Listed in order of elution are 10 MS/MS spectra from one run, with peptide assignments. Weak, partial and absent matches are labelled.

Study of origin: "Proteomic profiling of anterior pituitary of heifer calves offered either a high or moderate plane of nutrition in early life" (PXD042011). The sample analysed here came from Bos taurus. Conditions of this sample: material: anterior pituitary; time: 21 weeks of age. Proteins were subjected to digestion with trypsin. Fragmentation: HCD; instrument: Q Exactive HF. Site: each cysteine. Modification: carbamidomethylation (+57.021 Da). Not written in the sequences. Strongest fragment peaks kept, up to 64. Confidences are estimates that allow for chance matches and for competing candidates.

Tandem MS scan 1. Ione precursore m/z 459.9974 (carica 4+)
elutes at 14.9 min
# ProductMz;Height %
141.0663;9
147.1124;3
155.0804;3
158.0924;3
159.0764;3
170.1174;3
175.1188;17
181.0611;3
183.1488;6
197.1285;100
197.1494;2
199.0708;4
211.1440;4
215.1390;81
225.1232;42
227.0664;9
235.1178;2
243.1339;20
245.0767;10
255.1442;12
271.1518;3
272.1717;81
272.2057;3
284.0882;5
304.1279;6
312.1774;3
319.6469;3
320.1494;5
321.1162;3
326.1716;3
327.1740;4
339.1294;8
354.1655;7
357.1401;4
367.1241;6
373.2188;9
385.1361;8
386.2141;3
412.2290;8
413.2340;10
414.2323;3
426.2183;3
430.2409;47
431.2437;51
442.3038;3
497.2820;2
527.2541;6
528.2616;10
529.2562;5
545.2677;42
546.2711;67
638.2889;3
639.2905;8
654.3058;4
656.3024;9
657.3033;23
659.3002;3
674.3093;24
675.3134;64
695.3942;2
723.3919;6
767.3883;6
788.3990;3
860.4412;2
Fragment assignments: y1-NH3 at 158.0924, y1 at 175.1188, b2 at 271.1518, y2 at 312.1774, y3 at 426.2183, y5 at 654.3058, a7 at 695.3942, b7 at 723.3919, y6 at 767.3883, b8 at 860.4412
Top hit: NRPLANGHPILNNNHR
ID confidence: 0.90
Likely also present: ELEDGTPR (2+), giving b2 at 243.1339, y2 at 272.1717, y3 at 373.2188, y4 at 430.2409, y5 at 545.2677, y6 at 674.3093

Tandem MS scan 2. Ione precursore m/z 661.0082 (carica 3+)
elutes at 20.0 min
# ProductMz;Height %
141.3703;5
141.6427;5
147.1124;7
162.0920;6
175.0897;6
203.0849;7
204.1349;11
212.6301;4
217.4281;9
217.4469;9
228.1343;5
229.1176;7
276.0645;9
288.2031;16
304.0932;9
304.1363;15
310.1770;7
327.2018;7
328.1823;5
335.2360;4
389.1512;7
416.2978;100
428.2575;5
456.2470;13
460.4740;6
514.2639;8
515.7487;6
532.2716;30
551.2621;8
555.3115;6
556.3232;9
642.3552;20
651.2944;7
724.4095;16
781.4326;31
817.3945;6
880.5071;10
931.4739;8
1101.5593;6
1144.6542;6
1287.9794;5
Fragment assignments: y4 at 428.2575, b11²⁺ at 515.7487, b12²⁺ at 551.2621, y6 at 556.3232, b6 at 651.2944, y8 at 724.4095, y9 at 781.4326, y10 at 880.5071
Top hit: HGNRGEPGPAGAVGPAGAVGPR
ID confidence: 0.90

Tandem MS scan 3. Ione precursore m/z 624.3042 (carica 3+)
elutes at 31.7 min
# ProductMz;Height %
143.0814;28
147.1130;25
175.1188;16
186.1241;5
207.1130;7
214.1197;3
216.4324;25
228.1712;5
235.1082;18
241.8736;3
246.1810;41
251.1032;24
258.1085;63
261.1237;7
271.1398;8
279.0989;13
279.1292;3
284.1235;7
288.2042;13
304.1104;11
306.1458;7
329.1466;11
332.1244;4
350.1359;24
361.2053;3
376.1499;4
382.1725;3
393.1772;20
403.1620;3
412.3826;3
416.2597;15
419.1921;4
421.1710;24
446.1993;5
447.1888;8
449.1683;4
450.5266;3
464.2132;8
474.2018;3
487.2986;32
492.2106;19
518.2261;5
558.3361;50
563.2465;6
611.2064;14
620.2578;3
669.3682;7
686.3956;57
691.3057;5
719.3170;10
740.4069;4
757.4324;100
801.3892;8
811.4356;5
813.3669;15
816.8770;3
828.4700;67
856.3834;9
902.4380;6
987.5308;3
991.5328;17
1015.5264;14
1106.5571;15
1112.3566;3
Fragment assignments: y1 at 147.1130, y2-H2O at 228.1712, y2 at 246.1810, y3 at 361.2053, y6 at 719.3170, b7 at 801.3892, b14²⁺ at 813.3669, y7 at 856.3834, b8 at 902.4380, a9 at 987.5308, b9 at 1015.5264
Top hit: LGLMRDDTIHENDDVK
ID confidence: 0.90
Likely also present: AADYAAQAAQLR (2+), giving b2 at 143.0814, y1 at 175.1188, b3 at 258.1085, y2 at 288.2042, y3 at 416.2597, b4 at 421.1710, y4 at 487.2986, b5 at 492.2106, y5 at 558.3361, b6 at 563.2465, y6 at 686.3956, b7 at 691.3057, y7 at 757.4324, y8 at 828.4700, y9 at 991.5328, y10 at 1106.5571

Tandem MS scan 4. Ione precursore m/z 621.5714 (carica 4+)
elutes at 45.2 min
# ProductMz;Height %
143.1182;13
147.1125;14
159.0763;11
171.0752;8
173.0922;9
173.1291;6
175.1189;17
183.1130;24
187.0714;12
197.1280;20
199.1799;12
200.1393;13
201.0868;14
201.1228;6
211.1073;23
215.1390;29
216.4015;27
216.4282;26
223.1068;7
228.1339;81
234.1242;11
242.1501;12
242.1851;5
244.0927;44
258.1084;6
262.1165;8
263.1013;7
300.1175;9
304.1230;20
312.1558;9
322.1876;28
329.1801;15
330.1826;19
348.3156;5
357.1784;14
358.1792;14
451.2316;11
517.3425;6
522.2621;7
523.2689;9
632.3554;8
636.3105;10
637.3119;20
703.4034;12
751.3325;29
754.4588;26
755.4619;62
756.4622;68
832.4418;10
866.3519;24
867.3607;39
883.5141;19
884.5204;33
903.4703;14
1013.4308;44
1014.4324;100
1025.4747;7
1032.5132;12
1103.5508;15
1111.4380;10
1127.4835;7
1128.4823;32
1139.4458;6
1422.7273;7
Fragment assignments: y1 at 147.1125, a2 at 215.1390, b3-H2O at 312.1558, y4 at 517.3425, y5 at 632.3554, y6 at 703.4034, y7 at 832.4418, y8 at 903.4703, y9 at 1032.5132, y10 at 1103.5508
Top hit: ELSAERPLNEQIAEAEADEIKK
ID confidence: 0.90

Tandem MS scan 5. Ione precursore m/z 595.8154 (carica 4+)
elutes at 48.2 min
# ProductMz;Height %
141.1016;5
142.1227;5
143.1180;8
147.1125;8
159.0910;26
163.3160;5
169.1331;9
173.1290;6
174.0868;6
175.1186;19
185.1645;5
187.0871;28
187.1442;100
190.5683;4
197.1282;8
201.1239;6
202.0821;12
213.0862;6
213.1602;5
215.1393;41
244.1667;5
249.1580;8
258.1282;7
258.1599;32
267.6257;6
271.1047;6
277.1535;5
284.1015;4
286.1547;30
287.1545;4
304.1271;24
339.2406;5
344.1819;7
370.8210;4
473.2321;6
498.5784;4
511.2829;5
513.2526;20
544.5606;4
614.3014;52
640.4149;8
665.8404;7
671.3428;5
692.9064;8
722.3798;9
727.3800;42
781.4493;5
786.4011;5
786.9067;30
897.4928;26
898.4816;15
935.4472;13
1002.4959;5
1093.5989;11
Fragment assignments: immonium W at 159.0910, y1 at 175.1186, a2 at 258.1599, b2 at 286.1547, int TNKE at 473.2321, y4 at 513.2526, y5 at 614.3014, y6 at 727.3800, y8 at 897.4928, y10 at 1093.5989
Top hit: VWNSSLQTNKEPVGILTSNHR
ID confidence: 0.90

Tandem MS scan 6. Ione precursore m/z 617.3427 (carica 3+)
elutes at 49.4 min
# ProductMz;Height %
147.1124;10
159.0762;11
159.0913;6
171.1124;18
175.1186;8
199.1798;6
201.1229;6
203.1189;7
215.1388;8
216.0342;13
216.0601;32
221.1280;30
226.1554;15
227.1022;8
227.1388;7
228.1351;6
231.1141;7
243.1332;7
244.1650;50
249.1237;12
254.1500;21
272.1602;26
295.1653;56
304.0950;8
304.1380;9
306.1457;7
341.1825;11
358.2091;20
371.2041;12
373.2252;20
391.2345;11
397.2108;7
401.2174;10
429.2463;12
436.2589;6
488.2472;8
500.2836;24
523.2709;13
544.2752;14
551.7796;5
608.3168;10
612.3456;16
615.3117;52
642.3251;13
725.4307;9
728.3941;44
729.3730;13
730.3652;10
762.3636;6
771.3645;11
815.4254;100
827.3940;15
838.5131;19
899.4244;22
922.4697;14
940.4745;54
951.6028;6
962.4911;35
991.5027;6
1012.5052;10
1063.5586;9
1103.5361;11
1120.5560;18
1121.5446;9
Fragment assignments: y1 at 147.1124, y3 at 371.2041, y5 at 612.3456, b5 at 642.3251, y6 at 725.4307, b6 at 771.3645, y7 at 838.5131, b7 at 899.4244, y8 at 951.6028, b8 at 1012.5052
Top hit: RQELDEQILLLQHSK
ID confidence: 0.90
Likely also present: LGTFSLDAANPK (2+), giving b2 at 171.1124, y2 at 244.1650, b3 at 272.1602, y3 at 358.2091, y4 at 429.2463, y5 at 500.2836, y6 at 615.3117, y7 at 728.3941, y8 at 815.4254, y9 at 962.4911

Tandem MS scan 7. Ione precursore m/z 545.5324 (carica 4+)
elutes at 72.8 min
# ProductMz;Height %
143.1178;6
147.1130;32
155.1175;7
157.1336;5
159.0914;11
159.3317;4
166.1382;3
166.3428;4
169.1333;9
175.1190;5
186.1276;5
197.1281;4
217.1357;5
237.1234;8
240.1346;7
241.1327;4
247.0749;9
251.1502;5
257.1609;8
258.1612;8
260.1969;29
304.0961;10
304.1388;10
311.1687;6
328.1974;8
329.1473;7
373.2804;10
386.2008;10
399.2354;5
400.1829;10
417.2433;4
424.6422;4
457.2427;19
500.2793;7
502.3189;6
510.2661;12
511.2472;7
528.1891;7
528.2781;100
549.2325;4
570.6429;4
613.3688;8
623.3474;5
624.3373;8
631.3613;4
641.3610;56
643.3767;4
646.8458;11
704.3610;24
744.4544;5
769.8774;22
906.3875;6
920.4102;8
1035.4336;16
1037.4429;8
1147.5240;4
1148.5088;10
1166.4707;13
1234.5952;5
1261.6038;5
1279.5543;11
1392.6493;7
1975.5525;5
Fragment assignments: y1 at 147.1130, b2-NH3 at 240.1346, int MD at 247.0749, b2 at 257.1609, y2 at 260.1969, int QEA at 329.1473, y3 at 373.2804, b3 at 386.2008, int QEAA at 400.1829, b4 at 457.2427, a5 at 500.2793, y4 at 502.3189, b5-H2O at 510.2661, b5-NH3 at 511.2472, b5 at 528.2781, a6 at 613.3688, b6-H2O at 623.3474, b6-NH3 at 624.3373, y5 at 631.3613, b6 at 641.3610, y10²⁺ at 646.8458, y11²⁺ at 704.3610, y6 at 744.4544, y12²⁺ at 769.8774
Top hit: KQEAAIMDYNRDIEEILK
ID confidence: 0.99

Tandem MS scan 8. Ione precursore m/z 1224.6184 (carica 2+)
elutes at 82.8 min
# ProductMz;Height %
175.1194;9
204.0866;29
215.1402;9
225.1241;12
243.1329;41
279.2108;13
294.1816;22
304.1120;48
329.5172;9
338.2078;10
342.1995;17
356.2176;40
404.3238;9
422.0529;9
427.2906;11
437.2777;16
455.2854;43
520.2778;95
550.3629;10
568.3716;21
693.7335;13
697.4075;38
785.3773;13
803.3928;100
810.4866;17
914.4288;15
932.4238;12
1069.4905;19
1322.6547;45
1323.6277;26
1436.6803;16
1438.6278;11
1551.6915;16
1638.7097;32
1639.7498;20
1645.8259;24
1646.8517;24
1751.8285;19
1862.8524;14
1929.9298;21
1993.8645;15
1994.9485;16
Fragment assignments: a2 at 215.1402, b2-H2O at 225.1241, b2 at 243.1329, y2 at 294.1816, b3-H2O at 338.2078, int VLE at 342.1995, b3 at 356.2176, a4 at 427.2906, b4-H2O at 437.2777, b4 at 455.2854, y4 at 520.2778, b5-H2O at 550.3629, b5 at 568.3716, b6 at 697.4075, y7-H2O at 785.3773, y7 at 803.3928, b7 at 810.4866, y8-H2O at 914.4288, y8 at 932.4238, y9 at 1069.4905, y12 at 1322.6547, y13 at 1436.6803, y14 at 1551.6915, y15 at 1638.7097, b15 at 1645.8259, y16 at 1751.8285, y17-H2O at 1862.8524
Top hit: ELLVLELSDNPGVHEPGEPEFK
ID confidence: 0.99

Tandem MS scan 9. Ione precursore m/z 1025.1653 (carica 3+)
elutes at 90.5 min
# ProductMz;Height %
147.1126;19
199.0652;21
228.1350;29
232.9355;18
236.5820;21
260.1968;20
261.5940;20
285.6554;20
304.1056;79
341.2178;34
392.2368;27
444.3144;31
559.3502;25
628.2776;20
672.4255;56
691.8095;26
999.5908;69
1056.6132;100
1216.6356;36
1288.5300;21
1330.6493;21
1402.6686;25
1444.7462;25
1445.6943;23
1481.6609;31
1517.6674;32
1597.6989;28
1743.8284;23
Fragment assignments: y1 at 147.1126, int LN at 228.1350, y2 at 260.1968, y4 at 444.3144, y5 at 559.3502, y6 at 672.4255, y9 at 999.5908, y10 at 1056.6132, y11 at 1216.6356, y13 at 1444.7462, b15 at 1743.8284
Top hit: TGDKPHMQTYEIDLNNCGPMVLDALIK
ID confidence: 0.90

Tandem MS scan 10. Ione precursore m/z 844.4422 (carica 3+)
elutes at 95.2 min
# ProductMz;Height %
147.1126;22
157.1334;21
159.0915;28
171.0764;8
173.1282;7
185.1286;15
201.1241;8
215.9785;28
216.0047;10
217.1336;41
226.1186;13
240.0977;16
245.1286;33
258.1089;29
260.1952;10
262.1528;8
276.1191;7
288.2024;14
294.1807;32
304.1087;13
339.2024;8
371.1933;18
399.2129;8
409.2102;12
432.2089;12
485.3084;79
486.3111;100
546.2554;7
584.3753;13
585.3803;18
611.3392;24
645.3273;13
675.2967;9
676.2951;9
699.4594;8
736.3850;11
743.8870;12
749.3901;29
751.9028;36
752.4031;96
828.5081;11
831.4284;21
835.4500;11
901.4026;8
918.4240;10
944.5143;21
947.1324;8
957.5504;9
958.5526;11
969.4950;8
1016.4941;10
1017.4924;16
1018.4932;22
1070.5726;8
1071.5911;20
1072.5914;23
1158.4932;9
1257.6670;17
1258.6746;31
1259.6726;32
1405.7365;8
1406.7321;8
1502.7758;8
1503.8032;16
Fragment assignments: y2 at 288.2024, y6 at 645.3273, y8 at 831.4284, y9 at 944.5143, b10 at 969.4950
Top hit: GLAADQTQALYVGDAILSVNGADLR
ID confidence: 0.60